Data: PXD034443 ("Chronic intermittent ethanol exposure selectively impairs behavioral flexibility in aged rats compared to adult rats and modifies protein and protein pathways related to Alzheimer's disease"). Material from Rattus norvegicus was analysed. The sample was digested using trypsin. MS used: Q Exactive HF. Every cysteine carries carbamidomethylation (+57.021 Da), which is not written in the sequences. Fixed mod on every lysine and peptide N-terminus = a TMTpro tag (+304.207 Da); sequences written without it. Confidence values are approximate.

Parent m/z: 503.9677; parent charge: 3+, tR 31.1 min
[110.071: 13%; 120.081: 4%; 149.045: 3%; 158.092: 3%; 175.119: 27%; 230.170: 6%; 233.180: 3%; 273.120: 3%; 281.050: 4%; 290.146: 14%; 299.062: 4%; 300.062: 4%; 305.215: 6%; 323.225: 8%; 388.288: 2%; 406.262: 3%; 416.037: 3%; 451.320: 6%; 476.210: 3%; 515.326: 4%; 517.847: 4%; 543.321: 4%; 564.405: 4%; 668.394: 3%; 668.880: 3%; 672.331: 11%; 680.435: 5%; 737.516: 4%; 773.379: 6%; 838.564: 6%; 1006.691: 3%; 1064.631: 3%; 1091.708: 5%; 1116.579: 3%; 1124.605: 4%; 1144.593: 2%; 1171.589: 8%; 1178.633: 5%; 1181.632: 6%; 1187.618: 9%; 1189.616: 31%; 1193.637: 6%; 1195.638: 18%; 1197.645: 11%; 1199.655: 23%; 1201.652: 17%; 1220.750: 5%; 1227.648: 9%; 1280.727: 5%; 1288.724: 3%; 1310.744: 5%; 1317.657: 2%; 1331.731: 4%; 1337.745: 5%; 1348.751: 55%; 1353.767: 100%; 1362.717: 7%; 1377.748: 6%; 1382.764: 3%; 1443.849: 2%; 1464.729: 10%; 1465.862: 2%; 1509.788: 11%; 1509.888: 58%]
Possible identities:
- KTPVGEDR [very strong]
Chemical formula: C53[13C]14H114N14[15N]4O20
Intensity explained: 26%
Backbone bonds with an ion: 6 of 7
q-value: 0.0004
Precursor neutral mass: 1508.881 Da
Peak identities: [(1509.89, "prec"), (175.12, "y1"), (290.15, "y2"), (672.33, "y6"), (305.22, "cleaved tag"), (838.56, "b2"), (773.38, "y7"), (1220.75, "b6"), (1091.71, "b5"), (737.52, "b1"), (517.85, "b4^2"), (476.21, "y4"), (668.39, "b7^2"), (158.09, "y1-NH3"), (273.12, "y2-NH3")]